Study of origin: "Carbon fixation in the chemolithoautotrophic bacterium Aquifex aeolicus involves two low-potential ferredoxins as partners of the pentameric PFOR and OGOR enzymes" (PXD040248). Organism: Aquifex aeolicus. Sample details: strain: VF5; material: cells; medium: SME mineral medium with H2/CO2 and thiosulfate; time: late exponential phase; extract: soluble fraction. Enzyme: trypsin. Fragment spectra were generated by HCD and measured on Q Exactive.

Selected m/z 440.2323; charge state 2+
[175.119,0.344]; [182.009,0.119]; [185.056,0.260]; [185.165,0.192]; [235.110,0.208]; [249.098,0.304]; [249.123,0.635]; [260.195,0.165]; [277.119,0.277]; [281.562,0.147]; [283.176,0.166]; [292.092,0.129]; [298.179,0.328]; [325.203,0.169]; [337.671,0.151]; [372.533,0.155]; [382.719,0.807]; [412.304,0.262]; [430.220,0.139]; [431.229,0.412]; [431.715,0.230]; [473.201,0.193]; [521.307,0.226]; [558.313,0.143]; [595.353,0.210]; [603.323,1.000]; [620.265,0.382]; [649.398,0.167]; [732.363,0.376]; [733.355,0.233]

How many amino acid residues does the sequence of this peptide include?
7 residues in total.

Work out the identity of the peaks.
  260.195 y2
  325.203 y5²⁺
  382.719 y6²⁺
  431.229 p-H2O²⁺
  431.715 p-NH3²⁺
  473.201 b4
  521.307 y4
  620.265 b5
  649.398 y5
  733.355 b6

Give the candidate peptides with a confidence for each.
DDKNFLK
Reliability: high
Not ruled out: -

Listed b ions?
b4, b5 and b6.

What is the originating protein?
Succinate dehydrogenase flavoprotein subunit (frdA, O66855), residues 534 to 540.

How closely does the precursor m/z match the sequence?
The error is +0.3 ppm, given a calculated m/z of 440.2322.

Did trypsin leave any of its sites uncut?
1, after K3.